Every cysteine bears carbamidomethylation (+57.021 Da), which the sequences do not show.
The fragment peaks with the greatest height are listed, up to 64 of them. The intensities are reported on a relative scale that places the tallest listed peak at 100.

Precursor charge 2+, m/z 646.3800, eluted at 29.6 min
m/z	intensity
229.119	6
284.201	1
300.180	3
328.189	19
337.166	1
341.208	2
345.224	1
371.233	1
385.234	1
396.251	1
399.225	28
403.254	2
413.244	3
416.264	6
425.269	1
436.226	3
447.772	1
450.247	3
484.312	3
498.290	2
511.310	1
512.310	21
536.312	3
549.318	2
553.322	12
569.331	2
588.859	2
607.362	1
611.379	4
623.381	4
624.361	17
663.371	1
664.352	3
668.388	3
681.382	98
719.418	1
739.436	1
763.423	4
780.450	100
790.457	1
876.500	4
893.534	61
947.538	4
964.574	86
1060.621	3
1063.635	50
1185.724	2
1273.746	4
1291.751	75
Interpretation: DIVALVGAHAIGR (prob. 99%)
Modified residues: none | Molecular formula: C57H98N18O16 | Monoisotopic mass: 1290.7408 Da | Precursor error: +3.6 ppm | Intensity explained: 93% | Measured neutral mass: 1290.745 Da | Order not fixed by the main ion series: G12-R13
What each peak is:
229.119 b2
328.189 b3
337.166 internal GAHA
345.224 y3
371.233 a4
399.225 b4
416.264 y4
484.312 a5
512.310 b5
553.322 y5
588.859 y12++
611.379 b6
624.361 y6
664.352 y7-NH3
681.382 y7
739.436 b8
763.423 y8-NH3
780.450 y8
876.500 b9
893.534 y9
947.538 b10
964.574 y10
1060.621 b11
1063.635 y11
1291.751 p

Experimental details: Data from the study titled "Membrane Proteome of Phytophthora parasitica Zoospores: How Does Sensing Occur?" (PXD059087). This sample is of Phytophthora nicotianae origin. Experimental condition: material: zoospore flagella membrane fraction; time: zoospore stage; medium: V8 liquid medium, then 2% water agar for 7 days, zoospores released in water; extract: membrane-enriched (Mem-PER), SDS-PAGE gel band in-gel tryptic digest. Digestion was done with trypsin. Instrument used: timsTOF Pro.